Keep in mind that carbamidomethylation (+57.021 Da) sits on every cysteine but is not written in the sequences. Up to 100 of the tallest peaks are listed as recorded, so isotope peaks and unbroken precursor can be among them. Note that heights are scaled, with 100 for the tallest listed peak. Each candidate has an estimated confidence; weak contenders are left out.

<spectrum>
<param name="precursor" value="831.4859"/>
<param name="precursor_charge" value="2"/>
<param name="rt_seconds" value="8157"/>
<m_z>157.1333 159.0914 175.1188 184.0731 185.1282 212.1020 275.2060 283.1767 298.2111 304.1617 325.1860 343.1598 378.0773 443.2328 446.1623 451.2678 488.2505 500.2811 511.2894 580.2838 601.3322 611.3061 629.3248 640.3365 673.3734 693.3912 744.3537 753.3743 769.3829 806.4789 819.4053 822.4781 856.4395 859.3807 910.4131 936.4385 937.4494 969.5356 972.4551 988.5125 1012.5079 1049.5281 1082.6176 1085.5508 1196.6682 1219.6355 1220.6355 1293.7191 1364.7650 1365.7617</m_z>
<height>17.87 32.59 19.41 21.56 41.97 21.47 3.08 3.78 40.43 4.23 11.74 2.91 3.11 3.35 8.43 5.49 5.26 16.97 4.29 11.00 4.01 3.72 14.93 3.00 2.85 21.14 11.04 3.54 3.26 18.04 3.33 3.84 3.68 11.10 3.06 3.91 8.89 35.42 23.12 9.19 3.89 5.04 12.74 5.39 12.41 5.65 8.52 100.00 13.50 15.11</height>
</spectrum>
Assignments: 157.1333 is a2; 175.1188 is y1; 185.1282 is b2; 212.1020 is int(PN); 298.2111 is b3; 325.1860 is int(PNI); 451.2678 is y3; 488.2505 is int(PNIY); 601.3322 is int(PNIYI); 693.3912 is y5; 806.4789 is y6; 822.4781 is precursor-H2O++; 969.5356 is y7; 1082.6176 is y8; 1196.6682 is y9; 1293.7191 is y10; 1364.7650 is y11; 1365.7617 is y11 isotope
Top hit: ALLAPNIYILEYLR - firm
Modifications: none | Monoisotopic mass: 1660.9552 Da | Intensity explained: 61% | Bonds covered: 10 of 13 | Measured neutral mass: 1660.957 Da | Cleavage: one end was not made by the enzyme | Order not shown by the fragments: A1-L2, L10-E11, Y12-L13

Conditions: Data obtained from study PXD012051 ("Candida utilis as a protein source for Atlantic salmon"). The sample originates from Salmo salar. Experimental condition: material: blood plasma. The peptides result from digestion with trypsin. Instrument of acquisition: Q Exactive.